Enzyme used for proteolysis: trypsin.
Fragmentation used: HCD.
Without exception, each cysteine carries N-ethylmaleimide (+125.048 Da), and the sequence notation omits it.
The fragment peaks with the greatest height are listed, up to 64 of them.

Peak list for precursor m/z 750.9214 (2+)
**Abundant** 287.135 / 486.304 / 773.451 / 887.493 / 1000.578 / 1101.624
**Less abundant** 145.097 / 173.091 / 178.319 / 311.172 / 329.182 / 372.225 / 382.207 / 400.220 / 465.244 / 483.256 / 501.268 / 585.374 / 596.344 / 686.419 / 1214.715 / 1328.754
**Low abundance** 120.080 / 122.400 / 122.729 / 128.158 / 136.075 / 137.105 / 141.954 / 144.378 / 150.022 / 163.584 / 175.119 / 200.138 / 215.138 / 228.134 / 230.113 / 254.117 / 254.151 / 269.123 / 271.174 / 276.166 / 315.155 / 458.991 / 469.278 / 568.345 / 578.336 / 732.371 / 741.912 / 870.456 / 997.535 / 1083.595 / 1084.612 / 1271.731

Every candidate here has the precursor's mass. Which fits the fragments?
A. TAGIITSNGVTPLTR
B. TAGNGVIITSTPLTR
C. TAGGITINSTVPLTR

The peptide is TAGGITINSTVPLTR (C). Counting the matched b and y ions gives 9 for A, 7 for B and 17 for C.

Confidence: 0.99
Peak identities: {"a2+": 145.10, "b2+": 173.09, "y1+": 175.12, "int(IN-CO)": 200.14, "int(IT)": 215.14, "int(IN)": 228.13, "b3+": 230.11, "b4-H2O+": 269.12, "y2+": 276.17, "b4+": 287.14, "int(TIN-H2O)": 311.17, "int(TIN)": 329.18, "y3-NH3+": 372.23, "b5-H2O+": 382.21, "b5+": 400.22, "y4-NH3+": 469.28, "b6-H2O+": 483.26, "y4+": 486.30, "b6+": 501.27, "y5-NH3+": 568.35, "y5+": 585.37, "b7-H2O+": 596.34, "y6+": 686.42, "precursor-H2O++": 741.91, "y7+": 773.45, "y8+": 887.49, "b11-H2O+": 997.54, "y9+": 1000.58, "y10+": 1101.62, "y11+": 1214.72, "y12+": 1271.73, "y13+": 1328.75}